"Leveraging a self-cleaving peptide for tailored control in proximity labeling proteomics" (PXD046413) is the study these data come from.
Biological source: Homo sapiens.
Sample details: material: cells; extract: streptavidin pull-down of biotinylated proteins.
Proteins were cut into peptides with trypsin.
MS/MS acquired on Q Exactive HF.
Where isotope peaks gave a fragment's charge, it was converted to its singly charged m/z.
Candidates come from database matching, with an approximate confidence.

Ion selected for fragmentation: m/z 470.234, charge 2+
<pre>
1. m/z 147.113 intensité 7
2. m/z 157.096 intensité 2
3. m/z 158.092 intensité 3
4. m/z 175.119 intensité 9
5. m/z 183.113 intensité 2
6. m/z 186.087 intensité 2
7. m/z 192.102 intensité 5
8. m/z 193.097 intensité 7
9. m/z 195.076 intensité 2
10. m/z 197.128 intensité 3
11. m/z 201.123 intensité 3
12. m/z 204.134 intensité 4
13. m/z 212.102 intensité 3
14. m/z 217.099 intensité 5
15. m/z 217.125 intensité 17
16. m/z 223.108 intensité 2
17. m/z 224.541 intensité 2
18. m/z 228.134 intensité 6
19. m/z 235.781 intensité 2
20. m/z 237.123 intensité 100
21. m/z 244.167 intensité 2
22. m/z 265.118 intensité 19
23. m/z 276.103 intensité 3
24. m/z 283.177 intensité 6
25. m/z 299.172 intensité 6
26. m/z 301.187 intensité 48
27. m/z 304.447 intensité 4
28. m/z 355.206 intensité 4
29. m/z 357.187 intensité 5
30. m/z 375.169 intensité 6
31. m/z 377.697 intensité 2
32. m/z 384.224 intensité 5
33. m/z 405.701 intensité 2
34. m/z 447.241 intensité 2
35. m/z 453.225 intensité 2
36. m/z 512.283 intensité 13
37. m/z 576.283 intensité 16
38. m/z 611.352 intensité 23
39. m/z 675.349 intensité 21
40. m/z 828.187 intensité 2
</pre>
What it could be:
#1 TYVGAM[Oxidation]PGK (0.99)
Formula: C41H66N10O13S
Measured neutral mass: 938.453 Da
Fragment ions: 147.113 -> y1 +K, 204.134 -> y2 +G, 301.187 -> y3 +P, 576.283 -> y6 +GAM[Oxidation], 675.349 -> y7 +V, 265.118 -> b2 +TY, 283.177 -> y3-H2O, 384.224 -> y4-CH4SO, 512.283 -> y6-CH4SO, 611.352 -> y7-CH4SO, 237.123 -> a2, 157.096 -> internal-VG, 228.134 -> internal-VGA, 276.103 -> internal-GAM[Oxidation], 375.169 -> internal-VGAM[Oxidation]